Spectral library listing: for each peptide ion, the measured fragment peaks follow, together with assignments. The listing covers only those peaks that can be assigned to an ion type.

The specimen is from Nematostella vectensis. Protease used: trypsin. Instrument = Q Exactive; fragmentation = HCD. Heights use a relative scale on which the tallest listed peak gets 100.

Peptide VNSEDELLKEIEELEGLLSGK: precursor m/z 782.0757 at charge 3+
peak 186.124 I=30 [a(2)]
peak 197.092 I=41 [b(2)-NH3]
peak 201.123 I=10 [LS internal]
peak 202.082 I=19 [NS internal]
peak 204.134 I=39 [y(2)]
peak 214.118 I=87 [b(2)]
peak 215.140 I=16 [EL-CO internal]
peak 240.135 I=28 [KE-H2O internal]
peak 243.134 I=30 [EL internal]
peak 245.076 I=9 [ED internal]
peak 258.145 I=28 [KE internal]
peak 259.092 I=9 [EE internal]
peak 291.167 I=89 [y(3)]
peak 300.154 I=16 [LEG internal]
peak 301.152 I=18 [b(3)]
peak 353.218 I=18 [LKE-H2O internal]
peak 358.161 I=19 [DEL internal]
peak 371.230 I=37 [LKE internal]
peak 372.179 I=10 [EIE internal]
peak 404.251 I=53 [y(4)]
peak 517.331 I=17 [y(5)]
peak 574.356 I=100 [y(6)]
peak 703.399 I=69 [y(7)]
peak 722.897 I=31 [y(13)^2+]
peak 779.438 I=19 [y(14)^2+]
peak 816.482 I=43 [y(8)]
peak 927.516 I=14 [y(9)-H2O]
peak 945.521 I=47 [y(9)]
peak 958.017 I=22 [y(17)^2+]
peak 958.520 I=35 [y(17)^2+ iso1]
peak 1022.538 I=23 [y(18)^2+]
peak 1056.553 I=10 [y(10)-H2O]
peak 1057.543 I=22 [y(10)-NH3]
peak 1066.051 I=93 [y(19)^2+]
peak 1074.568 I=61 [y(10)]
peak 1114.556 I=9 [y(20)-NH3^2+]
peak 1123.074 I=39 [y(20)^2+]
peak 1140.548 I=10 [b(10)-NH3]
peak 1157.570 I=26 [b(10)]
peak 1187.638 I=29 [y(11)]
peak 1316.699 I=40 [y(12)]
peak 1399.689 I=8 [b(12)]
peak 1444.795 I=21 [y(13)]
Estimated confidence: 99%

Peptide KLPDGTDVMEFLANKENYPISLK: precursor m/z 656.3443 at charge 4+
peak 183.149 I=28 [LP-CO internal]
peak 185.128 I=18 [LA internal]
peak 186.088 I=16 [AN internal]
peak 187.107 I=32 [DV-CO internal]
peak 201.123 I=36 [IS internal]
peak 211.144 I=30 [LP internal]
peak 215.102 I=17 [DV internal]
peak 233.165 I=36 [FL-CO internal]
peak 244.092 I=26 [EN internal]
peak 260.196 I=23 [y(2)]
peak 261.089 I=20 [ME internal]
peak 261.158 I=19 [FL internal]
peak 277.118 I=19 [EF internal]
peak 298.175 I=20 [PIS internal]
peak 299.171 I=69 [LAN internal]
peak 347.229 I=54 [y(3)]
peak 411.258 I=20 [PISL internal]
peak 486.182 I=49 [PDGTD internal]
peak 546.310 I=22 [y(9)^2+]
peak 557.366 I=100 [y(5)]
peak 585.251 I=23 [PDGTDV internal]
peak 603.333 I=25 [y(10)^2+]
peak 638.848 I=81 [y(11)^2+]
peak 695.391 I=69 [y(12)^2+]
peak 727.361 I=83 [b(7)]
peak 760.407 I=16 [y(13)-NH3^2+]
peak 768.923 I=61 [y(13)^2+]
peak 798.431 I=16 [a(8)]
peak 808.424 I=20 [b(8)-H2O]
peak 824.434 I=24 [y(14)-H2O^2+]
peak 826.430 I=89 [b(8)]
peak 833.444 I=55 [y(14)^2+]
peak 834.467 I=52 [y(7)]
peak 898.973 I=26 [y(15)^2+]
peak 957.471 I=31 [b(9)]
peak 963.513 I=43 [y(8)]
peak 1086.512 I=45 [b(10)]
peak 1233.578 I=19 [b(11)]
peak 1276.679 I=20 [y(11)]
Estimated confidence: 99%

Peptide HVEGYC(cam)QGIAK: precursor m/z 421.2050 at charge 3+
peak 101.071 I=10 [imm Q]
peak 102.055 I=2 [imm E]
peak 110.071 I=32 [imm H]
peak 129.102 I=26 [y(1)-H2O]
peak 130.086 I=15 [y(1)-NH3]
peak 133.043 I=44 [imm C(cam)]
peak 136.076 I=100 [imm Y]
peak 143.118 I=13 [GI-CO internal]
peak 147.113 I=23 [y(1)]
peak 171.113 I=3 [GI internal]
peak 186.088 I=3 [QG internal]
peak 200.139 I=3 [y(2)-H2O]
peak 209.140 I=18 [a(2)]
peak 218.150 I=27 [y(2)]
peak 237.135 I=28 [b(2)]
peak 242.148 I=1 [GIA internal]
peak 293.632 I=2 [b(5)^2+]
peak 299.170 I=6 [QGI internal]
peak 331.233 I=3 [y(3)]
peak 346.118 I=7 [C(cam)QG internal]
peak 348.167 I=6 [b(3)-H2O]
peak 388.255 I=22 [y(4)]
peak 423.199 I=38 [b(4)]
peak 499.289 I=20 [y(5)-NH3]
peak 516.317 I=12 [y(5)]
peak 558.267 I=15 [a(5)]
peak 586.261 I=20 [b(5)]
peak 676.342 I=9 [y(6)]
peak 746.288 I=3 [b(6)]
peak 931.369 I=2 [b(8)]
Estimated confidence: 99%